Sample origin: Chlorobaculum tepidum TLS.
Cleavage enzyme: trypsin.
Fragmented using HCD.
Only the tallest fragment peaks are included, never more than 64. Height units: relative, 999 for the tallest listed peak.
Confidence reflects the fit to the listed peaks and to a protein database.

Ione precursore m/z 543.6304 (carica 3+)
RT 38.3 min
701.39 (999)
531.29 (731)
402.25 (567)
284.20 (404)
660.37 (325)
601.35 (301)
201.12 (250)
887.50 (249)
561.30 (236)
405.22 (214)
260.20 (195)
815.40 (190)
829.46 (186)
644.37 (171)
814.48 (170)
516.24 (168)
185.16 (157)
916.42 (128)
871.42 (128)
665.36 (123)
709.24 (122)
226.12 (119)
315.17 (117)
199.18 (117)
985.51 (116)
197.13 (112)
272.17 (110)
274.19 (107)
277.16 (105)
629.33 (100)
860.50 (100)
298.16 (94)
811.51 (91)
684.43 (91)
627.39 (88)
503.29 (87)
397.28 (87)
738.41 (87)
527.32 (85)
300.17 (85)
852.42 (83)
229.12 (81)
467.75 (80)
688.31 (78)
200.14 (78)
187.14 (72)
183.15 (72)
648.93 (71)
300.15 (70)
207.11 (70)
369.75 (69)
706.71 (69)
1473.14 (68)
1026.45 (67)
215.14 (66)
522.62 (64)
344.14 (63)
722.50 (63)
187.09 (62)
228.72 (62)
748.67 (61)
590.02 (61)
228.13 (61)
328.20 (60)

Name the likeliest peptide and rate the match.
IWKNDSALGLEGAVR (confidence 99%)

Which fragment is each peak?
| m/z | ion |
|---|---|
| 701.39 | y(7) |
| 531.29 | y(5) |
| 402.25 | y(4) |
| 284.20 | LGL internal |
| 815.40 | b(7) |
| 644.37 | y(6) |
| 814.48 | y(8) |
| 665.36 | y(13)²⁺ |
| 985.51 | b(9) |
| 272.17 | a(2) |
| 274.19 | y(2) |
| 300.17 | b(2) |
| 300.15 | GLE internal |
| 228.13 | GAV internal |
| 328.20 | y(3)-NH3 |
Further peaks fit a co-eluting peptide: TRFPVIDLM(+15.99)EHQK [z=3] - b(3) 405.22, b(5) 601.35, y(5) 688.31, b(7) 829.46, y(7) 916.42